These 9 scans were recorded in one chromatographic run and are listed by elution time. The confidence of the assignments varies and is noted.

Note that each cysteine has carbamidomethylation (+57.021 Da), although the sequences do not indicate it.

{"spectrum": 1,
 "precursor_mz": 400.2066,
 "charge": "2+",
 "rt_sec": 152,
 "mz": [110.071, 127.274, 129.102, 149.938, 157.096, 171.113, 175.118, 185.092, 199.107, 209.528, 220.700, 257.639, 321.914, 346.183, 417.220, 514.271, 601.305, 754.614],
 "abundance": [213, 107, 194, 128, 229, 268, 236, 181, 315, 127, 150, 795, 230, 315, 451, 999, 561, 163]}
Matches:
1. TPSPAGGGR (probable, 90%)
Chemical formula: C32H54N12O12
Calculated monoisotopic mass: 798.3984 Da
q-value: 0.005
Order not shown by the fragments: T1-P2
Peak assignments:
| m/z | ion |
|---|---|
| 157.10 | internal-PS-CO |
| 171.11 | a(2) |
| 175.12 | y(1) |
| 185.09 | internal-PS |
| 199.11 | b(2) |
| 257.64 | y(6)(2+) |
| 346.18 | y(4) |
| 417.22 | y(5) |
| 514.27 | y(6) |
| 601.31 | y(7) |

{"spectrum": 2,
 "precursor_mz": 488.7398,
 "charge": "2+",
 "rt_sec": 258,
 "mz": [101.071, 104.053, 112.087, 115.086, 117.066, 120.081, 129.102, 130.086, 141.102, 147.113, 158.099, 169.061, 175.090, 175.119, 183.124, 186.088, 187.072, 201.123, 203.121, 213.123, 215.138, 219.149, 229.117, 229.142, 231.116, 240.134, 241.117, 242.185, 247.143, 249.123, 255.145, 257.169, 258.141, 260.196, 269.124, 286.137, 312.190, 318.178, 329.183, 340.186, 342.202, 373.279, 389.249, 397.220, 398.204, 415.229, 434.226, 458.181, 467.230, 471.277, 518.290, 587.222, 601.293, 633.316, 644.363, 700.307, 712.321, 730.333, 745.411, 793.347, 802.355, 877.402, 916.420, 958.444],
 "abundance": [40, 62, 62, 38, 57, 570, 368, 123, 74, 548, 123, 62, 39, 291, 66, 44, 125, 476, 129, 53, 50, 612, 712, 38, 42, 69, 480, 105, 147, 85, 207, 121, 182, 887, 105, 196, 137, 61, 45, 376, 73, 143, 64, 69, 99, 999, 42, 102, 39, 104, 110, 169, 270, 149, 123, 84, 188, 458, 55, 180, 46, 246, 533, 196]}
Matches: unassigned

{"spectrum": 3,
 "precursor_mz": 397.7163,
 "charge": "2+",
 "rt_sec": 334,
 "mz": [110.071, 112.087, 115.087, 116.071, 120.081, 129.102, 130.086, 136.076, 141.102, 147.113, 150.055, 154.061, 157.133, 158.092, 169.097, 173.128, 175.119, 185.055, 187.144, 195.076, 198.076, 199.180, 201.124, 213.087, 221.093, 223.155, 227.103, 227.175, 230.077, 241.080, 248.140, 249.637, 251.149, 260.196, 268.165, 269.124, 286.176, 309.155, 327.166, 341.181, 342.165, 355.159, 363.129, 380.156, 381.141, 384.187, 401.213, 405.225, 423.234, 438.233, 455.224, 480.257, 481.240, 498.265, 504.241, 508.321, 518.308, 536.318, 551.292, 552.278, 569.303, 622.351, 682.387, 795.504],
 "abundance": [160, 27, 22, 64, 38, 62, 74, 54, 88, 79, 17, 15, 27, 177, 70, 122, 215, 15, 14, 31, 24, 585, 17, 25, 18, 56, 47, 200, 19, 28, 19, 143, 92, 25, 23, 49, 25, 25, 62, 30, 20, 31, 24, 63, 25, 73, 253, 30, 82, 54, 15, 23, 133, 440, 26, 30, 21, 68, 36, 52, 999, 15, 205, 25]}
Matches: none found

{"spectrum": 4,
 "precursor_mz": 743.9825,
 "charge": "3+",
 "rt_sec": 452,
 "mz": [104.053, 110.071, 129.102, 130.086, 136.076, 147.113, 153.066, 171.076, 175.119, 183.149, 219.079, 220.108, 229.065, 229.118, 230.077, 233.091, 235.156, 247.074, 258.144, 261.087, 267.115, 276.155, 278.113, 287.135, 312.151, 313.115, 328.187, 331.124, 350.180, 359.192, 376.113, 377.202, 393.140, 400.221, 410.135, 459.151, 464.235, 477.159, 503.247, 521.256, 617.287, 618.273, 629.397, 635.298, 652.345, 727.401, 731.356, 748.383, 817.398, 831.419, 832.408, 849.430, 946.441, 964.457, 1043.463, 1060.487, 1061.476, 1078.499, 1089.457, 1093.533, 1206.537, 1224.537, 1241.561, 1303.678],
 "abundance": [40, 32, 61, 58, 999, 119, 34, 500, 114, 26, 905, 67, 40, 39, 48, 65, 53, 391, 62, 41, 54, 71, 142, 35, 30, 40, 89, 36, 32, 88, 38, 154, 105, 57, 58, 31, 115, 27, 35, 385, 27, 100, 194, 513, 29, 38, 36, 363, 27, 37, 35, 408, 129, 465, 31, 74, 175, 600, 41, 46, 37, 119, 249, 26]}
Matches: no reliable match

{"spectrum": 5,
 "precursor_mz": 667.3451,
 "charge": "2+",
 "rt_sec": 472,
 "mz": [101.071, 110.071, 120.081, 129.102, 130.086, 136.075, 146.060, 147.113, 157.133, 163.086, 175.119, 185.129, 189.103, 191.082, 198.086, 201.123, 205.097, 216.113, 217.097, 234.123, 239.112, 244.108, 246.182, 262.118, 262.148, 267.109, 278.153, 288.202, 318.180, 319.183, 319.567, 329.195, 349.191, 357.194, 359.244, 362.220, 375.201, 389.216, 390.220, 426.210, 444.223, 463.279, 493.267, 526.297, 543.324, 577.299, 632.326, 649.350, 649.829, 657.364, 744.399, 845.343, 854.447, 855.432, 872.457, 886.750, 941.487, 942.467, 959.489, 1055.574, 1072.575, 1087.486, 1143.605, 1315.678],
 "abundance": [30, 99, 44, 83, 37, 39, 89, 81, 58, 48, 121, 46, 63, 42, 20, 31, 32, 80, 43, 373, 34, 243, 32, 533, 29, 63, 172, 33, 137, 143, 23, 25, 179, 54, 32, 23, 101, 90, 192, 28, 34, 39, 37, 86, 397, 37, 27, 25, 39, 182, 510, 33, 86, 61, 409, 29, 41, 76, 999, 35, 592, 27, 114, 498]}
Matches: unidentified

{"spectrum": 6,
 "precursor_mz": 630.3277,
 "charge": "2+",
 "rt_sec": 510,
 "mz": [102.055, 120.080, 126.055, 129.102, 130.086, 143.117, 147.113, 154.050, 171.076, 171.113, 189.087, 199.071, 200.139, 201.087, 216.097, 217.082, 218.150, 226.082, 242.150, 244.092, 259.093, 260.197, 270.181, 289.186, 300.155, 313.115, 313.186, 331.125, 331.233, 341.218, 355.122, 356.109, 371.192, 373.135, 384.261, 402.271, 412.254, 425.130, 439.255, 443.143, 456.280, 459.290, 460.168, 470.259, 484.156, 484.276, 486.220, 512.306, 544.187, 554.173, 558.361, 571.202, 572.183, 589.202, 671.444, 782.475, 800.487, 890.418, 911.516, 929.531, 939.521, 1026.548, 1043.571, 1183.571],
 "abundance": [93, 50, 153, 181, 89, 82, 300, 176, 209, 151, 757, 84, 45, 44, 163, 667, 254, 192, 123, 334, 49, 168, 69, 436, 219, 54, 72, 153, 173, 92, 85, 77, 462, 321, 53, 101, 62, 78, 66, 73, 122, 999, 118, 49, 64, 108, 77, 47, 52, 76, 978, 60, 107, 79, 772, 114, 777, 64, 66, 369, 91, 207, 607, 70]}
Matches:
1. ENESLDLQALK (confident, 99%)
Chemical formula: C53H90N14O21
Calculated monoisotopic mass: 1258.6405 Da
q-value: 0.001
Order not shown by the fragments: E1-N2, L5-L7
Peak assignments:
| m/z | ion |
|---|---|
| 102.06 | a(1) |
| 129.10 | y(1)-H2O |
| 130.09 | y(1)-NH3 |
| 147.11 | y(1) |
| 216.10 | a(2) |
| 226.08 | b(2)-H2O |
| 244.09 | b(2) |
| 260.20 | y(2) |
| 313.12 | internal-NES-H2O |
| 313.19 | internal-LQA |
| 331.13 | internal-NES |
| 331.23 | y(3) |
| 355.12 | b(3)-H2O |
| 356.11 | b(3)-NH3 |
| 373.14 | b(3) |
| 443.14 | b(4)-NH3 |
| 459.29 | y(4) |
| 460.17 | b(4) |
| 470.26 | internal-LDLQ |
| 782.48 | y(7)-H2O |
| 800.49 | y(7) |

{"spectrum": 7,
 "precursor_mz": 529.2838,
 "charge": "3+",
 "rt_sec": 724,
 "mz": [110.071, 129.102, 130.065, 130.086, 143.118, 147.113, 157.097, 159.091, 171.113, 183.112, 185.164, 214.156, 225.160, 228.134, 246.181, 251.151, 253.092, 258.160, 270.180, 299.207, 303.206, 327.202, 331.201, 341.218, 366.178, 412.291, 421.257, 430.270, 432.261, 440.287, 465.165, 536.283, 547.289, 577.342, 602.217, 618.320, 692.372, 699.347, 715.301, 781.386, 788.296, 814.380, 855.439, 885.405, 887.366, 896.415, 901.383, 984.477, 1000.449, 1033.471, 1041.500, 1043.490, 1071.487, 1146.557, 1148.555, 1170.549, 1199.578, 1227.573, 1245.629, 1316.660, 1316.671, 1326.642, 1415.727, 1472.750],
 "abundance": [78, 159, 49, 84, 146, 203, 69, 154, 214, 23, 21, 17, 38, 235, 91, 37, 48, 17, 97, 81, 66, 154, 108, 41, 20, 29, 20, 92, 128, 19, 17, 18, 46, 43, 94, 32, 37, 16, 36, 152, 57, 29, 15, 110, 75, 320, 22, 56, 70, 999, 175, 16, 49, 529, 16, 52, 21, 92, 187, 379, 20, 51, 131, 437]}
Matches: unknown

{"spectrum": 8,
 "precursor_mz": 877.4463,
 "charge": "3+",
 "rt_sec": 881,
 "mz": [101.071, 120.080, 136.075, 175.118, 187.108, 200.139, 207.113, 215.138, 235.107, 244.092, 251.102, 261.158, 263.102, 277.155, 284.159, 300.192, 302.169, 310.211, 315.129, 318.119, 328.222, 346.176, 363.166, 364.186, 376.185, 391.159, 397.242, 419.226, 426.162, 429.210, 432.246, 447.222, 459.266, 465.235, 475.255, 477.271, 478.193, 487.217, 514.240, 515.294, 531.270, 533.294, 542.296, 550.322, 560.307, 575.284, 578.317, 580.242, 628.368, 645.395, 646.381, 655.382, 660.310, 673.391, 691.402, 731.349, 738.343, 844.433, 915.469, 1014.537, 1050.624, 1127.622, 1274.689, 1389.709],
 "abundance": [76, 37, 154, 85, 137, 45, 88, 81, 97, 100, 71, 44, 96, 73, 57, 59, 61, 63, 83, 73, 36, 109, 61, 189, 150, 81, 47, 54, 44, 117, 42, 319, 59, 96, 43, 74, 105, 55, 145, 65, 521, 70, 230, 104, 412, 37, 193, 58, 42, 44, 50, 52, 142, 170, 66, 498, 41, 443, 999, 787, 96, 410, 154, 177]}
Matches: unknown

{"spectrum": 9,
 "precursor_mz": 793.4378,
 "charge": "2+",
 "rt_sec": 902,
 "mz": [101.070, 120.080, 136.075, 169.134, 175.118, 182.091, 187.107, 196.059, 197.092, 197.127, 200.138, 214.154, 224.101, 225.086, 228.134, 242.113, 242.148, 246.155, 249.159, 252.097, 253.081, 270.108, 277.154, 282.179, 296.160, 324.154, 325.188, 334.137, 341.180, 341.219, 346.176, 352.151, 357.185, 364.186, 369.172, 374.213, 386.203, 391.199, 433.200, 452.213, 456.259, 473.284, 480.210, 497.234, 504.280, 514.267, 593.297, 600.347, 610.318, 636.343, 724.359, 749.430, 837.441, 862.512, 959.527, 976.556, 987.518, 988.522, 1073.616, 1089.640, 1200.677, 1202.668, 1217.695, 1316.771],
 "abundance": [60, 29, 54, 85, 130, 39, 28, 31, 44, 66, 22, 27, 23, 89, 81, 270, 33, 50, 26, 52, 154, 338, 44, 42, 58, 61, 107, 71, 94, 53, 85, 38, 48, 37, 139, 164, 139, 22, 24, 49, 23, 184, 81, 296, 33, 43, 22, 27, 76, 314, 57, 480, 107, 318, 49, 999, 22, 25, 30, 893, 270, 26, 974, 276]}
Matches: no peptide assigned

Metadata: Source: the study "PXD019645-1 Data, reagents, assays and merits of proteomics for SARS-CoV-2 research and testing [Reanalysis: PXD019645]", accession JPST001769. Proteolysis was carried out with trypsin. Analysis was carried out on Orbitrap Fusion Lumos.